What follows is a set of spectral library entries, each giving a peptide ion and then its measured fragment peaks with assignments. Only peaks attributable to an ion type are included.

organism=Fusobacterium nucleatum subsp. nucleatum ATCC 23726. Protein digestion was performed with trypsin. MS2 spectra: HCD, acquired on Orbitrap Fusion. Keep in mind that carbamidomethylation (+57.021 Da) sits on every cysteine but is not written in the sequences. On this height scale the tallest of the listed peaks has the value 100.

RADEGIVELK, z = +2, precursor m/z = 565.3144
(112.087 | 1) (immonium R-NH3)
(129.102 | 33) (y1-H2O)
(130.086 | 27) (y1-NH3)
(147.113 | 42) (y1)
(201.124 | 3) (int. VE-CO)
(211.108 | 1) (int. VE-H2O)
(228.146 | 2) (b2)
(229.118 | 8) (int. VE)
(243.171 | 1) (y2-NH3)
(260.197 | 36) (y2)
(321.664 | 2) (b6^2+)
(326.146 | 1) (b3-NH3)
(342.203 | 1) (int. IVE)
(343.173 | 17) (b3)
(371.199 | 3) (b7^2+)
(371.229 | 13) (y3-H2O)
(389.240 | 6) (y3)
(444.220 | 2) (a4)
(472.216 | 8) (b4)
(512.211 | 3) (b5-NH3)
(529.237 | 19) (b5)
(556.310 | 2) (precursor-H2O^2+)
(556.802 | 3) (precursor-NH3^2+)
(614.327 | 20) (a6)
(624.309 | 1) (b6-H2O)
(625.295 | 5) (b6-NH3)
(642.322 | 68) (b6)
(713.395 | 23) (a7)
(724.363 | 4) (b7-NH3)
(741.390 | 48) (b7)
(787.457 | 2) (y7)
(842.438 | 36) (a8)
(853.407 | 8) (b8-NH3)
(870.433 | 100) (b8)
(955.522 | 14) (a9)
(983.516 | 13) (b9)
Estimated probability: 0.99

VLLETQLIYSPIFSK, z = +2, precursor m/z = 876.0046
(147.113 | 14) (y1)
(183.149 | 15) (int. PI-CO)
(185.092 | 7) (int. SP)
(185.165 | 69) (a2)
(199.181 | 11) (int. LL-CO)
(211.144 | 20) (int. PI)
(212.103 | 6) (int. TQ-H2O)
(213.087 | 13) (int. ET-H2O)
(213.160 | 100) (b2)
(215.139 | 25) (int. LE-CO)
(227.176 | 15) (int. LL)
(230.114 | 27) (int. TQ)
(231.098 | 4) (int. ET)
(234.145 | 25) (y2)
(242.151 | 7) (int. QL)
(243.134 | 34) (int. LE)
(280.166 | 6) (int. SPI-H2O)
(298.177 | 16) (int. SPI)
(326.172 | 15) (int. LET-H2O)
(326.244 | 20) (b3)
(341.146 | 17) (int. ETQ-H2O)
(343.198 | 21) (int. TQL)
(344.182 | 10) (int. LET)
(355.235 | 5) (int. QLI)
(356.219 | 8) (int. LLE)
(358.213 | 16) (int. PIF)
(359.157 | 11) (int. ETQ)
(363.203 | 6) (y3-H2O)
(381.214 | 60) (y3)
(427.292 | 5) (a4)
(445.245 | 18) (int. SPIF)
(455.287 | 9) (b4)
(461.240 | 9) (int. IYSP)
(472.241 | 16) (int. LETQ)
(494.299 | 5) (y4)
(573.342 | 6) (y5-H2O)
(574.329 | 5) (y5-NH3)
(591.351 | 95) (y5)
(660.372 | 6) (y6-H2O)
(666.381 | 5) (b6-H2O)
(678.383 | 57) (y6)
(684.393 | 7) (b6)
(797.474 | 6) (b7)
(823.437 | 4) (y7-H2O)
(841.446 | 56) (y7)
(954.531 | 38) (y8)
(1067.614 | 28) (y9)
(1178.648 | 8) (y10-NH3)
(1195.674 | 6) (y10)
(1196.675 | 6) (y10 isotope)
(1296.722 | 14) (y11)
(1425.764 | 8) (y12)
Estimated probability: 0.99